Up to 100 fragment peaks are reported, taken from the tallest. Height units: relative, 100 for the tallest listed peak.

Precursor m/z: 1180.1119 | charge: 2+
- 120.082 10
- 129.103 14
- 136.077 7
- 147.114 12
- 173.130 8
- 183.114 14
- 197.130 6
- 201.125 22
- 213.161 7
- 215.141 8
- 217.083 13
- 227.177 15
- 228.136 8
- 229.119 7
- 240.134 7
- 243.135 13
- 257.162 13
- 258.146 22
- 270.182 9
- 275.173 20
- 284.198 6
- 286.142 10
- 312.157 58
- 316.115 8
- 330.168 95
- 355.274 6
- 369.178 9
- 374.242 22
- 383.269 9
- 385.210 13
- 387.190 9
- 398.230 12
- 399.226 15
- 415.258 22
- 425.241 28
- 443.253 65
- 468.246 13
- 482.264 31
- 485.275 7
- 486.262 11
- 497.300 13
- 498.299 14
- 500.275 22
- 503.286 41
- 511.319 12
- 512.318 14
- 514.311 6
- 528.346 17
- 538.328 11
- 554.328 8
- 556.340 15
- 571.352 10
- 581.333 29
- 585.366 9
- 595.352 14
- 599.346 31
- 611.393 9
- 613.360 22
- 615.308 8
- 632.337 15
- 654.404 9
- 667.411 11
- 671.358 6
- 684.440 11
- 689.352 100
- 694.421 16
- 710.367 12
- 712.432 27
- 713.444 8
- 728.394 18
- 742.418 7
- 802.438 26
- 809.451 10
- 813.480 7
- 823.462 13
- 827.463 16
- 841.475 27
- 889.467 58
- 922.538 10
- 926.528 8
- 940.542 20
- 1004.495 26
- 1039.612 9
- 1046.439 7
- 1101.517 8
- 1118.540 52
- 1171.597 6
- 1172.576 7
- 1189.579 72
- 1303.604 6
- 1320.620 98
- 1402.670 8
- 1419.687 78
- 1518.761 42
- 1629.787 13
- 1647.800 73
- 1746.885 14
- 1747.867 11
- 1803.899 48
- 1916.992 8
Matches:
1. LSELLGVEVVMANDSIGEEVQK (near certain)
Modifications: none; Precursor mass error: +4.4 ppm; Backbone bonds with an ion: 20 of 21; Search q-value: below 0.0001
Explained peaks: 689.352 -> y6 | 1320.620 -> y12 | 330.168 -> b3 | 1419.687 -> y13 | 1647.800 -> y15 | 1189.579 -> y11 | 443.253 -> b4 | 889.467 -> y8 | 312.157 -> b3-H2O | 1118.540 -> y10 | 1803.899 -> y17 | 1518.761 -> y14 | 503.286 -> y4 | 425.241 -> b4-H2O | 841.475 -> b8 | 712.432 -> b7 | 1004.495 -> y9 | 802.438 -> y7 | 374.242 -> y3 | 613.360 -> b6 | 201.125 -> b2 | 415.258 -> a4 | 258.146 -> y2-NH3 | 275.173 -> y2 | 940.542 -> b9 | 528.346 -> a5 | 694.421 -> b7-H2O | 227.177 -> LL internal | 556.340 -> b5 | 399.226 -> LGVE internal | 632.337 -> y5 | 1746.885 -> y16 | 183.114 -> b2-H2O | 129.103 -> y1-H2O | 595.352 -> b6-H2O | 257.162 -> y2-H2O | 823.462 -> b8-H2O | 1629.787 -> y15-H2O | 217.083 -> SE internal | 243.135 -> EL internal | 385.210 -> GVEV internal | 147.114 -> y1 | 538.328 -> b5-H2O | 486.262 -> y4-NH3 | 922.538 -> b9-H2O | 286.142 -> GVE internal | 383.269 -> LLGV internal | 585.366 -> a6 | 1039.612 -> b10 | 270.182 -> LGV internal | 387.190 -> SIGE internal | 615.308 -> y5-NH3 | 228.136 -> VQ internal | 1101.517 -> y10-NH3 | 1916.992 -> y18 | 215.141 -> EL-CO internal | 1402.670 -> y13-NH3 | 316.115 -> GEE internal | 173.130 -> a2 | 229.119 -> VE internal | 485.275 -> y4-H2O | 813.480 -> a8 | 1303.604 -> y12-NH3 | 1171.597 -> parent-NH3++ | 284.198 -> LLG internal

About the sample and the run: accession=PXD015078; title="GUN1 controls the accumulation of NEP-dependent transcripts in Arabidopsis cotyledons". The analysed material came from Arabidopsis thaliana. The sample: strain: Col-0; genotype: wild type; material: seedlings (cotyledons); treatment: lincomycin; time: 6 days after sowing; extract: soluble protein fraction. The proteins underwent trypsin digestion. Instrument used: Q Exactive.